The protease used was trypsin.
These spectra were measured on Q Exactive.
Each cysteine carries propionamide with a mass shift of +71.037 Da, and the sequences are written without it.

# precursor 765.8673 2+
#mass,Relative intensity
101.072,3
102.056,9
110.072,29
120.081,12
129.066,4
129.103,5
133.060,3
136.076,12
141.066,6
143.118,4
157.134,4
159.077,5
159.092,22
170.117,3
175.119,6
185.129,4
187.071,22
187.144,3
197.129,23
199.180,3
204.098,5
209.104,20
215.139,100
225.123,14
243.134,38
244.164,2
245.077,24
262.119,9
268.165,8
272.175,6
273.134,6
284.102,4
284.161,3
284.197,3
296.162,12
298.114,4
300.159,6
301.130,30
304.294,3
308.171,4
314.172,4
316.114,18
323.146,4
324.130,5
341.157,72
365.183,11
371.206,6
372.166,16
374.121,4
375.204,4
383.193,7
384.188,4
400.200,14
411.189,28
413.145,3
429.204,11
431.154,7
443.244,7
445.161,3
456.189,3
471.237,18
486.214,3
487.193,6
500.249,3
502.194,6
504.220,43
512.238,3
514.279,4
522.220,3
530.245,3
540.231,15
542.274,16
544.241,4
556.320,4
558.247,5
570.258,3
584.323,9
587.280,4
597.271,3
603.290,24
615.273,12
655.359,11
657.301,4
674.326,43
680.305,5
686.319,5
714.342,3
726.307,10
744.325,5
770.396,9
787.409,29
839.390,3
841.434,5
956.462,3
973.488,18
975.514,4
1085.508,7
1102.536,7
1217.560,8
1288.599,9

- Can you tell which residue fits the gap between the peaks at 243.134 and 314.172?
  Subtraction gives 71.038, which matches the residue mass of alanine (A) (71.037).

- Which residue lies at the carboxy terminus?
  Asparagine [N].

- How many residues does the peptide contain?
  It has 13 residues.

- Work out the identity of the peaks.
  102.056  a1
110.072  imm(H)
133.060  y1
136.076  imm(Y)
157.134  int(LA-28)
159.092  imm(W)
185.129  int(LA)
187.071  y2-17
204.098  y2
209.104  int(HA)
215.139  a2
225.123  b2-18
243.134  b2
245.077  int(DE)
273.134  int(YH-28)
284.197  int(LAV)
296.162  b3-18
301.130  int(YH)
314.172  b3
316.114  int(ADE)
323.146  y3-18
324.130  y3-17
341.157  y3
371.206  int(WLA)
372.166  int(YHA)
400.200  int(VYH)
411.189  b4-18
413.145  int(DEW-18)
431.154  int(DEW)
471.237  int(AVYH)
486.214  y4-18
487.193  y4-17
500.249  int(EWLA)
502.194  int(ADEW)
504.220  y4
530.245  a5
540.231  b5-18
544.241  int(DEWL)
558.247  b5
603.290  y5
657.301  y6-17
674.326  y6
726.307  b6-18
744.325  b6
787.409  y7
839.390  b7-18
956.462  y8-17
973.488  y8
1085.508  y9-17
1102.536  y9
1217.560  y10
1288.599  y11

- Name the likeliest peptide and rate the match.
  ELADEWLAVYHAN, near certain, 99%